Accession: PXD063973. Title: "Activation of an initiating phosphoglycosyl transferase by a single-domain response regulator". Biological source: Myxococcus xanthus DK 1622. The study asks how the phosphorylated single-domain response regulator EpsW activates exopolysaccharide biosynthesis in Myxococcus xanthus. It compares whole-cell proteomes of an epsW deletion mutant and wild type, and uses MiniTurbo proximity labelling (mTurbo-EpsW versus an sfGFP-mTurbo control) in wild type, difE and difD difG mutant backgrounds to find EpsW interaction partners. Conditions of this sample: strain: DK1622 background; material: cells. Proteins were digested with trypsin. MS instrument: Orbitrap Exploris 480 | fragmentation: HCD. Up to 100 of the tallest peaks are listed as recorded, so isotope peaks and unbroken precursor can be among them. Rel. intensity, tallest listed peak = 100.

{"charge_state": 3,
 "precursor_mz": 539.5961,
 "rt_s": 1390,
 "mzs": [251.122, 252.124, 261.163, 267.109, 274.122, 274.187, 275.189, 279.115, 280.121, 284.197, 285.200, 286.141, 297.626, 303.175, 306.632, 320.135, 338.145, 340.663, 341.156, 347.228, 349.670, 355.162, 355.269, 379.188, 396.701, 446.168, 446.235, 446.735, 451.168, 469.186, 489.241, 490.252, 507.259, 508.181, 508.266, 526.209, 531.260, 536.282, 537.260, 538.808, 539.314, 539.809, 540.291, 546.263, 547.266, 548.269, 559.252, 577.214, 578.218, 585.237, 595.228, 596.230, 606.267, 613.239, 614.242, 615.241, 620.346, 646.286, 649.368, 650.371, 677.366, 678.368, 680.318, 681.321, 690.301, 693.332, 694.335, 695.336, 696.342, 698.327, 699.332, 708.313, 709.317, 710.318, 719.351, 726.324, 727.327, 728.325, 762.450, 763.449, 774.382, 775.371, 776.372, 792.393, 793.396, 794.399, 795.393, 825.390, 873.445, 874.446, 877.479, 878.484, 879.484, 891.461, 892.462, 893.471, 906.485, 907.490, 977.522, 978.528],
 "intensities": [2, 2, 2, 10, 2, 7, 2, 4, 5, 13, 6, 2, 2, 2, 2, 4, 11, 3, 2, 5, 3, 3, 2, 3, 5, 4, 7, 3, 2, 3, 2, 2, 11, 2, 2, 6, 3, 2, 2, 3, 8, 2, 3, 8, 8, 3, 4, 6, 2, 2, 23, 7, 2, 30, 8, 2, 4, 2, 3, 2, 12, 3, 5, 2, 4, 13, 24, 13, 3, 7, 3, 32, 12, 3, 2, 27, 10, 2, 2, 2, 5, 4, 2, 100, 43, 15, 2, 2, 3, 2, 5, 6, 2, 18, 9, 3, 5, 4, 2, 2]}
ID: EHAMGSIVN(deam)GLC(cam)LSK
P(correct): 99%
Modified residues: deamidation on N9 and carbamidomethylation on C12; Elemental formula: C67H113N19O23S2; Theoretical neutral mass: 1615.7698 Da; Error: -2.1 ppm; Share of listed intensity explained: 66%; Backbone bonds with an ion: 11 of 14; Protein match: Transketolase (tkt, Q1CVV7); Protein positions: 427-441; Organism: Myxococcus xanthus; Precursor neutral mass: 1615.766 Da; Order taken from the database: E1-H2, L13-K15
Annotated peaks: y7 at 792.393; y7 iso1 at 793.396; b7-H2O at 708.313; b6 at 613.239; b7 at 726.324; b6-H2O at 595.228; y8 at 891.461; y7 iso2 at 794.399; y6 at 677.366; b7-H2O iso1 at 709.317; b3 at 338.145; y4 at 507.259; b7 iso1 at 727.327; b2 at 267.109; y8 iso1 at 892.462; b6 iso1 at 614.242; a7 at 698.327; y8^2 at 446.235; b6-H2O iso1 at 596.230; b5 at 526.209; y7-H2O at 774.382; y3 at 347.228; y7^2 at 396.701; y5 at 620.346; y7-NH3 at 775.371; b3-H2O at 320.135; internal-N(deam)GLC(cam) at 446.168; b4 at 469.186; y6 iso1 at 678.368; y8 iso2 at 893.471; b7-H2O iso2 at 710.318; y8-H2O at 873.445; a7 iso1 at 699.332; y8^2 iso1 at 446.735; b7 iso2 at 728.325; b8 at 825.390; y7-NH3 iso1 at 776.372; y8-H2O iso1 at 874.446; internal-LC(cam) at 274.122; y4 iso1 at 508.266; b6 iso2 at 615.241; internal-N(deam)GL at 286.141